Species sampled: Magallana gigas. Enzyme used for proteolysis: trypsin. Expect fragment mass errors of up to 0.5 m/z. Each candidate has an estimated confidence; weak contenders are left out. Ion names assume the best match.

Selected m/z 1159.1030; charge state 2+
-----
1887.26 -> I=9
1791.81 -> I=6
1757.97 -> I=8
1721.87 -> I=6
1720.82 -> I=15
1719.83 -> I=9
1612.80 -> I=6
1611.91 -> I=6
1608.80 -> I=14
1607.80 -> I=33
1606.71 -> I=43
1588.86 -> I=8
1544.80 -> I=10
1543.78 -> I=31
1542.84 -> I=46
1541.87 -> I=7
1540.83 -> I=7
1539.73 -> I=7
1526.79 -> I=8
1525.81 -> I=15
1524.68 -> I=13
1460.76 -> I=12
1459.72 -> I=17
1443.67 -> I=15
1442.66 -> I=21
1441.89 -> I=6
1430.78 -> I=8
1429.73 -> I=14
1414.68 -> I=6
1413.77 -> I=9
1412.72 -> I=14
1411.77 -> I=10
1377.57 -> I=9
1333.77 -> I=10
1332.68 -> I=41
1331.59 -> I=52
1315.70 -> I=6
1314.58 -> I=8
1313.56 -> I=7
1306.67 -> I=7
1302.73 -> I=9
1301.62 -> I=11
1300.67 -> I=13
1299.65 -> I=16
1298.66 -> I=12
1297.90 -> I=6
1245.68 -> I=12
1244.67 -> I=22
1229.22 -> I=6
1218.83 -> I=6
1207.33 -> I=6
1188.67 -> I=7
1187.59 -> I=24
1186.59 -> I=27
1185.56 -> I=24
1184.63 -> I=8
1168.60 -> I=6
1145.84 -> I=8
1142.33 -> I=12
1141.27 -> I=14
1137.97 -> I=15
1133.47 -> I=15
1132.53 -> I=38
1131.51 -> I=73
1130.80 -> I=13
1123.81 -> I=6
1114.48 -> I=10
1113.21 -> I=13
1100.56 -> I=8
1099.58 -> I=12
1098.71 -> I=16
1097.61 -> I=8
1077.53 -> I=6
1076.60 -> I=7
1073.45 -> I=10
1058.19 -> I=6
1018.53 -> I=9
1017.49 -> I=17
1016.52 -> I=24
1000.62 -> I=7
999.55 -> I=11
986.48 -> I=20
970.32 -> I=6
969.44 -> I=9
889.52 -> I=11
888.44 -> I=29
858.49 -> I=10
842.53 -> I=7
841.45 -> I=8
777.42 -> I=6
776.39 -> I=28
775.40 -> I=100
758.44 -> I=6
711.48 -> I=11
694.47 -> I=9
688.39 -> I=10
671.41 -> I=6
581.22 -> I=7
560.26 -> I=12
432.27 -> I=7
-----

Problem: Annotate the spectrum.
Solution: 432.27 = y4, 560.26 = y5 +Q, 688.39 = y6 +Q, 775.40 = y7 +S, 888.44 = y8 +I, 1016.52 = y9 +Q, 1131.51 = y10 +D, 1244.67 = y11 +I, 1331.59 = y12 +S, 1459.72 = y13 +Q, 1606.71 = y14 +F, 1719.83 = y15 +L, 711.48 = b7, 858.49 = b8 +F, 986.48 = b9 +Q, 1073.45 = b10 +S, 1186.59 = b11 +I, 1429.73 = b13 +DQ, 1542.84 = b14 +I, 1757.97 = b16 +SQ, 671.41 = y6-NH3, 758.44 = y7-NH3, 999.55 = y9-NH3, 1114.48 = y10-NH3, 1313.56 = y12-H2O, 1314.58 = y12-NH3, 1442.66 = y13-NH3, 1588.86 = y14-H2O, 581.22 = b6-NH3, 694.47 = b7-NH3, 841.45 = b8-NH3, 969.44 = b9-NH3, 1168.60 = b11-H2O, 1411.77 = b13-H2O, 1412.72 = b13-NH3, 1524.68 = b14-H2O, 1525.81 = b14-NH3, 1611.91 = b15-H2O, 776.39 = y7 isotope, 889.52 = y8 isotope, 970.32 = b9-NH3 isotope, 1000.62 = y9-NH3 isotope, 1017.49 = y9 isotope, 1132.53 = y10 isotope, 1187.59 = b11 isotope, 1245.68 = y11 isotope, 1315.70 = y12-NH3 isotope, 1332.68 = y12 isotope, 1413.77 = b13-NH3 isotope, 1430.78 = b13 isotope, 1443.67 = y13-NH3 isotope, 1460.76 = y13 isotope, 1526.79 = b14-NH3 isotope, 1543.78 = b14 isotope, 1607.80 = y14 isotope

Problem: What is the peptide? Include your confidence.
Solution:
- ALDLNALFQSIDQISQQDVAK - 0.99